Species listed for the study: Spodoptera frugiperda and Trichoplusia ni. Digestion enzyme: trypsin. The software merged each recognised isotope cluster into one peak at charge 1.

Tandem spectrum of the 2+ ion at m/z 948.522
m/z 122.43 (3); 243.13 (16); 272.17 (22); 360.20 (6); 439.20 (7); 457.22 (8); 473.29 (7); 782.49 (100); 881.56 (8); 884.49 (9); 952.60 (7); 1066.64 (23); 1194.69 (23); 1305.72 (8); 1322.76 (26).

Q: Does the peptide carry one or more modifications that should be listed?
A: None.

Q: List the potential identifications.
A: ELMTVQQNAVPVLLQGR (confident)

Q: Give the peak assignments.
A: [(782.49, "y7"), (1322.76, "y12"), (1066.64, "y10"), (1194.69, "y11"), (243.13, "b2"), (881.56, "y8"), (457.22, "b4-H2O"), (1305.72, "y12-NH3"), (952.60, "y9"), (473.29, "y4"), (360.20, "y3")]

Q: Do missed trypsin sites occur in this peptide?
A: Missed sites: 0.

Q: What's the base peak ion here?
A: The peak at m/z 782.49 is assigned to y7, which represents the last 7 residues (PVLLQGR), charge 1+.

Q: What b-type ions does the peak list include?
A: b2.

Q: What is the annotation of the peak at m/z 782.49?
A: The signal at m/z 782.49 is annotated y7: the last 7 residues (PVLLQGR), charge 1+.